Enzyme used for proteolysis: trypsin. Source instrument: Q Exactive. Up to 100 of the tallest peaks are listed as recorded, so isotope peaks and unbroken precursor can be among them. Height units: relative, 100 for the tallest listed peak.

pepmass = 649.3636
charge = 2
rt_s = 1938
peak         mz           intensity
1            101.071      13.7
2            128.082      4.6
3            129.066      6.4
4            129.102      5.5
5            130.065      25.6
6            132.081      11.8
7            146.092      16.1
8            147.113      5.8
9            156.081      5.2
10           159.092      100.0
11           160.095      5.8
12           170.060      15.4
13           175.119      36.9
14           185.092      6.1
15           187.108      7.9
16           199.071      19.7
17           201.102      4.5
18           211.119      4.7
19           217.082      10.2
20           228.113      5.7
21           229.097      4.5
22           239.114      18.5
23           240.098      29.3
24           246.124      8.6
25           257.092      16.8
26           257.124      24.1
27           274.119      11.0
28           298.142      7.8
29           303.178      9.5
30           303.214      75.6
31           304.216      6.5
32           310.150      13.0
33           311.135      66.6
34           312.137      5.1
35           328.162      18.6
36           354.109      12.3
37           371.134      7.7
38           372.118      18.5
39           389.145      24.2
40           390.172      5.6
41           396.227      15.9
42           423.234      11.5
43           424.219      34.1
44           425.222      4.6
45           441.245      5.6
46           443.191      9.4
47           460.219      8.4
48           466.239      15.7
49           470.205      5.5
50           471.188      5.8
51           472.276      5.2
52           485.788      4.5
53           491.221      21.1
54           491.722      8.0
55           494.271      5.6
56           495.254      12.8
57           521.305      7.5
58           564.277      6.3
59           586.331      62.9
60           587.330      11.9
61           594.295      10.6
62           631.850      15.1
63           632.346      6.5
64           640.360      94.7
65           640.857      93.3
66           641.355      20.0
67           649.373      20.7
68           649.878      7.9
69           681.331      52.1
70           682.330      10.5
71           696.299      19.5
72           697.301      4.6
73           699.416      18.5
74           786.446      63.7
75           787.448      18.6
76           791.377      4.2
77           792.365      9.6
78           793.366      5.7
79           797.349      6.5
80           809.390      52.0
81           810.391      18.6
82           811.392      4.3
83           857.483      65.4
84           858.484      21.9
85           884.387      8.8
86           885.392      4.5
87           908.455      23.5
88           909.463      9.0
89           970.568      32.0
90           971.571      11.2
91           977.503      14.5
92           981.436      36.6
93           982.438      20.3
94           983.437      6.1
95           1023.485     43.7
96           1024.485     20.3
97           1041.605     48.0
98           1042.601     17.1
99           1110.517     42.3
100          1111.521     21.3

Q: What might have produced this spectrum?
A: {"QQALASLPADKR": 0.99}

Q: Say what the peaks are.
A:
101.07: a1
175.12: y1
239.11: b2-H2O
240.10: b2-NH3
257.12: b2
303.21: y2
304.22: y2 13C
310.15: b3-H2O
311.14: b3-NH3
312.14: b3-NH3 13C
328.16: b3
423.23: b4-H2O
424.22: b4-NH3
425.22: b4-NH3 13C
441.25: b4
485.79: y9^2+
494.27: b5-H2O
495.25: b5-NH3
521.31: y10^2+
586.33: y5
587.33: y5 13C
640.36: prec-H2O^2+
640.86: prec-H2O^2+ 13C
641.36: prec-H2O^2+ 13C2
699.42: y6
786.45: y7
787.45: y7 13C
857.48: y8
858.48: y8 13C
970.57: y9
971.57: y9 13C
977.50: b10-H2O
1041.61: y10
1042.60: y10 13C
Looks chimeric with: WSDVQSQYQR, 2+, precursor 648.80. Ions: b2 274.12, y2 303.18, b3 389.15, y3 466.24, y4 594.30, y5 681.33, y6 809.39, y7 908.46, y8 1023.49, y9 1110.52